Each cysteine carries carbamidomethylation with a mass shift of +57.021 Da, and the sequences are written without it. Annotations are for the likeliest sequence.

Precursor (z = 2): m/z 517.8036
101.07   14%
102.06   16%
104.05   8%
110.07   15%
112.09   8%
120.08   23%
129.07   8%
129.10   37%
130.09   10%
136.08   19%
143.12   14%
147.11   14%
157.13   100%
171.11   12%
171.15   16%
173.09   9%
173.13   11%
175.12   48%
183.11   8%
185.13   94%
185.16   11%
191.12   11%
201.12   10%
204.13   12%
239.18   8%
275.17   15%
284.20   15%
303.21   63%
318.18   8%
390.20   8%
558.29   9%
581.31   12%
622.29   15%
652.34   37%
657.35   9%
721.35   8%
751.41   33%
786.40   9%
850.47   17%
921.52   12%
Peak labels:
  157.13 a2
  185.13 b2
  303.21 y2
  175.12 y1
  652.34 y5
  751.41 y6
  136.08 immonium Y
  850.47 y7
  284.20 b3
  143.12 AV-CO internal
  581.31 y4
  921.52 y8
  171.11 AV internal
  112.09 immonium R-NH3
What it could be:
#1 IAVVAYDKR (prob. 0.99)
Modified residues: none | Calculated mass: 1033.5920 Da | Error: +0.6 ppm | Matched intensity: 60% | Bond coverage: 7 of 8 | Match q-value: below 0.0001 | Source protein: Transcription termination/antitermination protein NusA (nusA, A0ABR4RBE2) | Species: Bordetella bronchiseptica | Residues whose order the peaks leave open: Y6-D7

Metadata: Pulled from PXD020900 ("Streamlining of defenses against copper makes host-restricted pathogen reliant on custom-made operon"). The sample material stems from Bordetella bronchiseptica. Sample conditions: material: cells; medium: Stainer-Scholte medium. Digestion of the proteins employed trypsin. Instrument of acquisition: Q Exactive.